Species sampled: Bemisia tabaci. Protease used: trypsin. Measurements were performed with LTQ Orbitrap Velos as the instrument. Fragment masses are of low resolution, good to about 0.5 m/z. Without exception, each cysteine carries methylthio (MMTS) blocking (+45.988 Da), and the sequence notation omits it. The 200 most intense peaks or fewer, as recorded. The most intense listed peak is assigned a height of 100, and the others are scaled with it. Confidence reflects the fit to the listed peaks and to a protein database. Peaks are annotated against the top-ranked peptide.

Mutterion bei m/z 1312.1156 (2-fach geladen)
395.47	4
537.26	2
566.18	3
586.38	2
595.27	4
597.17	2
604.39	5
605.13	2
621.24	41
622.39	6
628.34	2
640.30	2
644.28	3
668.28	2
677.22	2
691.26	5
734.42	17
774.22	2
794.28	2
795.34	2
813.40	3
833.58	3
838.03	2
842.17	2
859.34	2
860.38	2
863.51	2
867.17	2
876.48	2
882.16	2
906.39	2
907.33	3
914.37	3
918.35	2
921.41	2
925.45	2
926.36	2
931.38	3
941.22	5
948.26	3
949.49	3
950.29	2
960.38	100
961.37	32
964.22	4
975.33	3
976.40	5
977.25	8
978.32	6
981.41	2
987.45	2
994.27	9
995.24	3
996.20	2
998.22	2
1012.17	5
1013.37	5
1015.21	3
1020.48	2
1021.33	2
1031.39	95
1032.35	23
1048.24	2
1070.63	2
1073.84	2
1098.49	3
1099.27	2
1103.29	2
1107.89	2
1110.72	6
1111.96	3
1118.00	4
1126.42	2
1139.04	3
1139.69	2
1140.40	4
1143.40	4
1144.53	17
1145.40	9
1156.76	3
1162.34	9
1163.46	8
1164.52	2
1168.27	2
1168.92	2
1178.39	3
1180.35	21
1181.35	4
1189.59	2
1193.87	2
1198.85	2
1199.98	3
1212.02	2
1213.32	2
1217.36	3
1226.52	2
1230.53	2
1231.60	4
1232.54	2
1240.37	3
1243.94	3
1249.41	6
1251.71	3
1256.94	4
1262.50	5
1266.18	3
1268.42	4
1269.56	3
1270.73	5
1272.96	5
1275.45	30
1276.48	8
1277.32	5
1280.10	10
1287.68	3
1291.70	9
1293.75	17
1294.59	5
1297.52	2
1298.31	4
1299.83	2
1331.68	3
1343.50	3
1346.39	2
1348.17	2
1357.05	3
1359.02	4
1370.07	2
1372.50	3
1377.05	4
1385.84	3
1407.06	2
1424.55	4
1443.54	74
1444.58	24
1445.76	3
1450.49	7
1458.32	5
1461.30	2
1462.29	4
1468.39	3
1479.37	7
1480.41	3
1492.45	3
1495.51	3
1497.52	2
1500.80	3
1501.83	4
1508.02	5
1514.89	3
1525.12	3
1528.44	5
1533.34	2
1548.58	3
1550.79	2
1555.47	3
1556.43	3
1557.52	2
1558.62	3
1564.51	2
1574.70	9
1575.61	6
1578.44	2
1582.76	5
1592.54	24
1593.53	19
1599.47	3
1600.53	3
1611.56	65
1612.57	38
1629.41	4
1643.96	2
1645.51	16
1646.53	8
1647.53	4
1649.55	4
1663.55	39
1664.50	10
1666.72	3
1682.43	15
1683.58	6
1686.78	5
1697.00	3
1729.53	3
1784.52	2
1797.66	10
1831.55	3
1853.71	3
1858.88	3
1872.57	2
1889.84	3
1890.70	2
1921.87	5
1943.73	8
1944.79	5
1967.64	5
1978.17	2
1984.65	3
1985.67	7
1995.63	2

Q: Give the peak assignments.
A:
* 621.24 = y5+
* 622.39 = y5+ M+1
* 734.42 = y6+
* 941.22 = b9+
* 960.38 = y8+
* 961.37 = y8+ M+1
* 994.27 = b10-H2O+
* 1012.17 = b10+
* 1031.39 = y9+
* 1032.35 = y9+ M+1
* 1144.53 = y10+
* 1145.40 = y10+ M+1
* 1162.34 = b12-H2O+
* 1180.35 = b12+
* 1181.35 = b12+ M+1
* 1275.45 = y11+
* 1276.48 = y11+ M+1
* 1443.54 = y13+
* 1444.58 = y13+ M+1
* 1479.37 = b15+
* 1480.41 = b15+ M+1
* 1574.70 = b16-H2O+
* 1592.54 = b16+
* 1593.53 = b16+ M+1
* 1611.56 = y15+
* 1612.57 = y15+ M+1
* 1645.51 = b17-H2O+
* 1663.55 = b17+
* 1664.50 = b17+ M+1
* 1682.43 = y16+
* 1683.58 = y16+ M+1
* 1889.84 = b19+
* 1890.70 = b19+ M+1
* 1943.73 = y18+
* 1944.79 = y18+ M+1

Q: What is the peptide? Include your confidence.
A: SLGSGYDM[Oxidation]NAPAPAMIAPEIPEYGR [almost certain]

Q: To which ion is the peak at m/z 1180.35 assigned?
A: m/z 1180.35 corresponds to b12+, i.e. the first 12 residues (SLGSGYDMNAPA), charge 1+.